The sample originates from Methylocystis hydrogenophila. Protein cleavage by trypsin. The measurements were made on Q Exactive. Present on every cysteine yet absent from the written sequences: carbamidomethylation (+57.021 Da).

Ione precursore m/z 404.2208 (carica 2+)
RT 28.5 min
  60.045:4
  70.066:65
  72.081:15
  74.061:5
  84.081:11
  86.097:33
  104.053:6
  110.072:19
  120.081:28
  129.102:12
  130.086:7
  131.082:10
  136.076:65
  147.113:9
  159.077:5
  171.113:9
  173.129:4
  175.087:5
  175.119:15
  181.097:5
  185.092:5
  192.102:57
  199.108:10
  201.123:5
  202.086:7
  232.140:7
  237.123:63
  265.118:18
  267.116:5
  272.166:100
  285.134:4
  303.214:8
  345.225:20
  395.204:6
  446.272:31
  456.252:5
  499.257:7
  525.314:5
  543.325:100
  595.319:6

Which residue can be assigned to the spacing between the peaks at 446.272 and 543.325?
They sit 97.053 apart, and that matches proline (P) (residue mass 97.053).

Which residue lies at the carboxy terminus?
Arginine, i.e. R.

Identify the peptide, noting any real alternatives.
YTPTIGR [99%]

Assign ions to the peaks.
y1 175.119 | y2 232.140 | y3 345.225 | y4 446.272 | y5 543.325 | y5 2+ 272.166 | b2 265.118 | y5-H2O 525.314 | a2 237.123 | IG internal 171.113 | TP-H2O internal 181.097 | TP internal 199.108 | P immonium 70.066 | T immonium 74.061 | L/I immonium 86.097 | Y immonium 136.076

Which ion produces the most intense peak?
Assignment for m/z 272.166: y5 2+, i.e. the last 5 residues (PTIGR), charge 2+.

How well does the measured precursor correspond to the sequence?
The m/z calculates to 404.2216, so the error is -2.0 ppm.

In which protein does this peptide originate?
Adenylosuccinate lyase (EHO51_10075, A0A3G8M784, Methylocystis rosea), residues 136 to 142 (shared; other genes: 1).